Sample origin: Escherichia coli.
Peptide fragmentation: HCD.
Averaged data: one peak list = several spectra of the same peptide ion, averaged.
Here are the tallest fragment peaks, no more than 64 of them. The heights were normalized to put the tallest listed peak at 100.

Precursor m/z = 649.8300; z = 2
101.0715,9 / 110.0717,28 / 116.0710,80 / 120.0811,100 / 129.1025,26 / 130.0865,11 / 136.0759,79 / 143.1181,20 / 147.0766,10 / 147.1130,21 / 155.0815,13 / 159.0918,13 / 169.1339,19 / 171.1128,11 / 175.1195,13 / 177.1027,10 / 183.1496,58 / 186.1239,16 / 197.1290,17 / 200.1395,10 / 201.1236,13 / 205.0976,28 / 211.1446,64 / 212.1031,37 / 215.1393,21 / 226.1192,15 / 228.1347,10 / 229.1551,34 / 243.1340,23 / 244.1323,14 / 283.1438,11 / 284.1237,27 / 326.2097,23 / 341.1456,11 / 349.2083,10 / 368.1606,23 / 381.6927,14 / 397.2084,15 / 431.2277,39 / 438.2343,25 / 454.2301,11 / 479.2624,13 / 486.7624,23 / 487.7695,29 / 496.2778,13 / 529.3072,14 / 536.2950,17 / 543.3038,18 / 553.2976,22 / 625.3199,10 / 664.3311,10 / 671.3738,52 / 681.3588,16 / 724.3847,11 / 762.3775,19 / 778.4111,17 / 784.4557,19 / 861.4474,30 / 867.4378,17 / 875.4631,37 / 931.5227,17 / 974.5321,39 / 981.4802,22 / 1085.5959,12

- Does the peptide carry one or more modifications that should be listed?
  No, none to report.

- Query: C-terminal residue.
  Lysine, K.

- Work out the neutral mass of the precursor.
  Subtract 1.00728 from the m/z and multiply the result by 2: 1297.645 Da.

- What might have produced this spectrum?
  FGINWQGFTTK
Confidence in the match: 99%

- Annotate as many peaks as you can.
  imm Q 101.0715
imm F 120.0811
y1-H2O 129.1025
y1-NH3 130.0865
y1 147.1130
imm W 159.0918
a2 177.1027
b2 205.0976
y3 349.2083
y4 496.2778
y5 553.2976
y6-NH3 664.3311
y6 681.3588
y7 867.4378
y8 981.4802

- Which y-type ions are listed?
  y1, y3, y4, y5, y6, y7 and y8.

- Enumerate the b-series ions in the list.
  b2.

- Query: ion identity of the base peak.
  What appears at m/z 120.0811 is imm F, namely the immonium ion of phenylalanine.